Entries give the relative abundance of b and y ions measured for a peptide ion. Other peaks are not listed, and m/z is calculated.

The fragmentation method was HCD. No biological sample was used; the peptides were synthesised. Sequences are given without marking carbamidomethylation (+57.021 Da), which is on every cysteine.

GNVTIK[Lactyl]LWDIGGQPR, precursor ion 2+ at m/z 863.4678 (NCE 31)
172.072 30 b2
175.119 59 y1
271.140 19 b3
272.172 52 y2
372.188 22 b4
485.272 7 b5
514.273 28 y5
521.277 8 y9^2
627.357 100 y6
685.388 20 b6
742.384 12 y7
928.464 76 y8
1041.548 72 y9
1241.664 83 y10
1455.795 16 y12

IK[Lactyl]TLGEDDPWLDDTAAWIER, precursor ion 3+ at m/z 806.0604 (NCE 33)
175.119 23 y1
302.166 3 y4^2
304.162 14 y2
314.207 23 b2
415.255 21 b3
417.246 17 y3
521.259 14 b9^2
528.339 6 b4
585.361 4 b5
603.325 29 y4
614.298 3 b10^2
674.362 38 y5
714.403 8 b6
736.862 4 y12^2
745.399 32 y6
829.430 5 b7
846.447 30 y7
944.457 38 b8
961.474 31 y8
1041.510 4 b9
1076.501 100 y9
1189.585 51 y10
1227.589 8 b10
1375.664 11 y11
1455.700 3 b12
1472.717 3 y12

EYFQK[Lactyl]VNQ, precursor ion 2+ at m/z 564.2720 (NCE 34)
147.076 100 y1
261.119 91 y2
293.113 54 b2
440.182 9 b3
568.240 14 b4
768.356 29 b5
998.494 14 y7

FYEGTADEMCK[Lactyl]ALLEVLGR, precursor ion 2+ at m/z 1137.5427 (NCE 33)
175.119 67 y1
232.140 65 y2
311.139 57 b2
345.224 62 y3
444.293 86 y4
573.336 75 y5
686.420 90 y6
799.504 79 y7
870.541 100 y8
1070.657 63 y9

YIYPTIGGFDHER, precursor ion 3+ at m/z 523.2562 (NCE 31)
175.119 46 y1
277.155 65 b2
304.162 8 y2
380.672 2 y6^2
409.183 16 y7^2
440.218 7 b3
441.220 31 y3
465.725 14 y8^2
516.249 19 y9^2
556.247 11 y4
564.775 66 y10^2
646.307 37 y11^2
697.325 1 b12^2
760.337 14 y6
817.359 100 y7
930.443 34 y8
1031.490 42 y9
1128.543 4 y10

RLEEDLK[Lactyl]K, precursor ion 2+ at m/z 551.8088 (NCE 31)
147.113 100 y1
270.192 3 b2
322.156 1 b5^2
347.229 47 y2
399.235 12 b3
460.313 32 y3
478.756 2 b7^2
528.278 6 b4
575.340 7 y4
643.305 83 b5
704.383 6 y5
756.389 66 b6
833.425 1 y6
946.509 7 y7
956.505 74 b7

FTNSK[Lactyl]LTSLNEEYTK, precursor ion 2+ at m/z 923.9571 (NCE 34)
147.113 24 y1
248.160 22 y2
249.123 21 b2
363.166 8 b3
411.224 33 y3
450.198 10 b4
540.266 19 y4
599.304 3 y10^2
650.314 4 b5
669.309 17 y5
783.352 29 y6
864.446 5 b7
896.436 21 y7
983.468 38 y8
1084.516 100 y9
1197.600 69 y10
1397.716 20 y11
1484.748 18 y12
1598.791 7 y13
1599.754 5 b13

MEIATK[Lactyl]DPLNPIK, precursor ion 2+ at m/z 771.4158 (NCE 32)
147.113 11 y1
260.197 3 y2
261.090 100 b2
341.218 1 y6^2
357.250 35 y3
374.174 31 b3
431.205 1 b7^2
445.212 6 b4
471.293 15 y4
498.790 1 y8^2
546.259 3 b5
549.314 3 y9^2
593.295 1 b10^2
641.374 1 y11^2
681.429 54 y6
698.363 2 b12^2
705.896 1 y12^2
746.375 1 b6
796.456 23 y7
861.402 3 b7
996.572 15 y8
1071.539 1 b9
1097.620 26 y9
1168.657 26 y10
1185.582 1 b10
1281.741 7 y11
1282.635 1 b11
1410.784 1 y12

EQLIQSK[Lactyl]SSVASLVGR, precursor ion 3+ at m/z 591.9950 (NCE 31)
175.119 37 y1
222.650 2 y4^2
232.140 21 y2
258.108 22 b2
301.685 2 y6^2
331.209 24 y3
371.193 26 b3
394.735 1 y8^2
444.293 24 y4
450.245 3 b7^2
484.277 24 b4
493.761 1 b8^2
531.325 52 y5
537.277 13 b9^2
581.825 1 y11^2
586.812 2 b10^2
602.362 100 y6
612.335 16 b5
699.367 14 b6
701.430 24 y7
788.462 23 y8
875.495 43 y9
986.515 2 b8
1075.611 3 y10
1162.643 5 y11
1290.701 1 y12
1443.769 1 b13

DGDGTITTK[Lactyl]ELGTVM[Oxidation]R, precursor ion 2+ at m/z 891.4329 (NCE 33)
173.056 20 b2
175.119 98 y1
288.083 18 b3
345.104 10 b4
421.223 13 y3
446.152 28 b5
559.236 8 b6
579.292 49 y5
660.284 8 b7
692.376 34 y6
821.419 40 y7
1021.535 43 y8
1122.582 45 y9
1223.630 100 y10
1336.714 33 y11

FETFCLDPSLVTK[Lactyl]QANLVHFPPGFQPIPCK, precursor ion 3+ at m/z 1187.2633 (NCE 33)
147.113 44 y1
277.118 100 b2
371.699 42 y6^2
378.166 73 b3